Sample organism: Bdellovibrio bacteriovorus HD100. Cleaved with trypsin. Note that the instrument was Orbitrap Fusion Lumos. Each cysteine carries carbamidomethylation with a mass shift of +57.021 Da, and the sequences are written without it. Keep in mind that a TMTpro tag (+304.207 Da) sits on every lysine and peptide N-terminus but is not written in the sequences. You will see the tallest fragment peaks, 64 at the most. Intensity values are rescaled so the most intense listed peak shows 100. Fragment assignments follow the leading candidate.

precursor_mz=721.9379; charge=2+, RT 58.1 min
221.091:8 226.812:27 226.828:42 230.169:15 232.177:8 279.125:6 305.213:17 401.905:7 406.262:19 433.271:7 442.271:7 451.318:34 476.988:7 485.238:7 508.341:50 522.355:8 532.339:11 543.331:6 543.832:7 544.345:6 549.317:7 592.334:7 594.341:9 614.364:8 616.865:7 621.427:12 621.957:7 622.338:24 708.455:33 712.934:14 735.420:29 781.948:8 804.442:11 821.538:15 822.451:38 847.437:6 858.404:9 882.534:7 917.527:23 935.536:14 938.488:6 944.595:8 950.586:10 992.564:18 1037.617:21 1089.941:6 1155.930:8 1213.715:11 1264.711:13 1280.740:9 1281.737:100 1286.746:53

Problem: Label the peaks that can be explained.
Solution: y1 at 451.318, y2 at 508.341, y3 at 621.427, y4 at 708.455, y5 at 821.538, y6 at 950.586, y7 at 1037.617, b1 at 406.262, b3 at 622.338, b4 at 735.420, b5 at 822.451, b6 at 935.536, b7 at 992.564, b5-H2O at 804.442, b6-H2O at 917.527, a3 at 594.341, parent-H2O 2+ at 712.934, cleaved tag at 305.213

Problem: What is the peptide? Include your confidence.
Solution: TSELSLGK
Posterior probability: 99%

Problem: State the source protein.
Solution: Transporter (Bd3770, Q6MGZ4), residues 99 to 106.